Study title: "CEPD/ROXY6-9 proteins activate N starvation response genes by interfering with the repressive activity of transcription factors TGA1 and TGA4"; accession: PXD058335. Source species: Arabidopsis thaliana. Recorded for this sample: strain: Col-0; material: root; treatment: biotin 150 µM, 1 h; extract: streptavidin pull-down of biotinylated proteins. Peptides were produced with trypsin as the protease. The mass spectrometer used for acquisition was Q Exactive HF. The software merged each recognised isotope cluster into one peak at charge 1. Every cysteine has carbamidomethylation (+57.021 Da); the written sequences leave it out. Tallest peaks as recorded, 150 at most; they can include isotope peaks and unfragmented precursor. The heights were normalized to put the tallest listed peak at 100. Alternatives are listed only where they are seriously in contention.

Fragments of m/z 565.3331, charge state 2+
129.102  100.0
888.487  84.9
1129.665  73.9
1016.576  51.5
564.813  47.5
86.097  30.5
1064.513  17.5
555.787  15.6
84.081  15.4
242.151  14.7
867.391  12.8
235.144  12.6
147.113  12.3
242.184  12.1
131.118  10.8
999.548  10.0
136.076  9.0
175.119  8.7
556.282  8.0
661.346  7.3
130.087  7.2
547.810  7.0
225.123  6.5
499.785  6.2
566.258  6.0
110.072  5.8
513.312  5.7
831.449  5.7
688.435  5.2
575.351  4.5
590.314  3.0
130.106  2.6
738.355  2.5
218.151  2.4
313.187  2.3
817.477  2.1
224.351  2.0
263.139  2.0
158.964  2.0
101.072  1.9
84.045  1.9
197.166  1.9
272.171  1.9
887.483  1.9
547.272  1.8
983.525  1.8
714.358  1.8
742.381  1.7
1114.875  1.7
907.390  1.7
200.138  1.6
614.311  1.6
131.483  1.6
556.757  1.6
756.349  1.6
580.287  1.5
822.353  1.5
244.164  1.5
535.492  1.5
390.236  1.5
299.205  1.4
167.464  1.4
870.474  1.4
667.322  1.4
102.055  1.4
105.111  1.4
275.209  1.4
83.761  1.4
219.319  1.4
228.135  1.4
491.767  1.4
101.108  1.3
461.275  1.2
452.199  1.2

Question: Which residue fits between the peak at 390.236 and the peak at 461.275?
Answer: The residue mass of alanine (A) is 71.037, which matches the gap of 71.039.

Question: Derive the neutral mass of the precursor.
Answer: 1128.652 Da; that is (m/z − 1.00728) times 2.

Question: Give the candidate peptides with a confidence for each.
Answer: IKGGLAEATAAK
ID confidence: firm, 99%
Not ruled out: nothing close

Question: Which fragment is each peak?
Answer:
84.05 imm. E-H2O
84.08 imm. K-NH3
86.10 imm. L/I
101.11 imm. K
102.06 imm. E
129.10 y1-H2O
130.09 y1-NH3
130.11 y1-H2O iso1
147.11 y1
200.14 y2-H2O
218.15 y2
228.14 GGL internal
242.15 GLA internal
242.18 b2
299.21 b3
390.24 y4
461.28 y5
499.79 y11-H2O 2+
590.31 y6
661.35 y7
831.45 y9
870.47 y10-H2O
888.49 y10
999.55 y11-NH3
1016.58 y11

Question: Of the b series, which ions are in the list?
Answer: b2 and b3.

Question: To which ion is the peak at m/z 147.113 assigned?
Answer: m/z 147.113 is y1: the last residue (K), charge 1+.

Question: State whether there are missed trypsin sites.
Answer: n = 1; after K2.

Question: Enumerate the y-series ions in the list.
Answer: y1, y2, y4, y5, y6, y7, y9, y10 and y11.